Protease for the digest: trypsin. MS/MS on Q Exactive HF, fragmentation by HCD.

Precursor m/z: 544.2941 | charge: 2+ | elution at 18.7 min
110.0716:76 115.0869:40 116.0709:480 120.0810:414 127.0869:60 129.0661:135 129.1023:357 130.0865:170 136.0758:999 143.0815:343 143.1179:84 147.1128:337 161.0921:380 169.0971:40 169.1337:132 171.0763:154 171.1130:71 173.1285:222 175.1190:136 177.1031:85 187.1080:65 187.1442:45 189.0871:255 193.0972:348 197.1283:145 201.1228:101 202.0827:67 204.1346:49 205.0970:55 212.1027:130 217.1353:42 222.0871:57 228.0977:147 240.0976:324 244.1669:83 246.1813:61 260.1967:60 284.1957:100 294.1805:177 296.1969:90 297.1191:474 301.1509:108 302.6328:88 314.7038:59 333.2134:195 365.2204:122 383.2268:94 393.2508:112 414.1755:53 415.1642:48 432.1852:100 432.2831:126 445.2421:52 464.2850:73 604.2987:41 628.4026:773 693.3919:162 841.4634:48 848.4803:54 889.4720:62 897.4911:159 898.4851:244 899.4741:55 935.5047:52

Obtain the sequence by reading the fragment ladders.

Precursor record: m/z 544.2941 | charge 2+ | neutral mass 1086.574 Da.

The y ladder begins at 19.018 (water plus a proton) and is read from the C-terminus:
y1 147.1128: +128.0950 = K
y2 246.1813: +99.0685 = V
y3 333.2134: +87.0321 = S
y4 432.2831: +99.0697 = V
y6 628.4026: +196.1195 = possibly P + V
y8 848.4803: +220.0777 = possibly G + Y
Final y -> MH+: 239.10 = a stretch that the mass alone does not identify

Beginning at a proton (1.007), read the b ions from the N-terminus:
b 240.0976: +239.0903 = a stretch that the mass alone does not identify
b 297.1191: +57.0215 = G

The complement of y 628.4026 lies 163.07 from b 297.1191: Y

These singly charged ions give only part of the sequence: [gap 239.0903]GY[gap 196.1195]VSVK.

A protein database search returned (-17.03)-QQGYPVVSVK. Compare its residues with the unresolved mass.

Gap 239.0903 -> (-17.03)-QQ (239.091)
Gap 196.1195 -> PV (196.121)
The whole peptide comes to 1086.571 Da, against 1086.574 measured.

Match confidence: 99%
Ion assignments: 147.1128: y1; 246.1813: y2; 333.2134: y3; 432.2831: y4; 628.4026: y6; 314.7038: y6 2+; 848.4803: y8; 240.0976: b2; 297.1191: b3; 129.1023: y1-H2O; 130.0865: y1-NH3; 222.0871: b2-H2O; 212.1027: a2; 296.1969: int. PVV; 383.2268: int. PVVS; 136.0758: Y immonium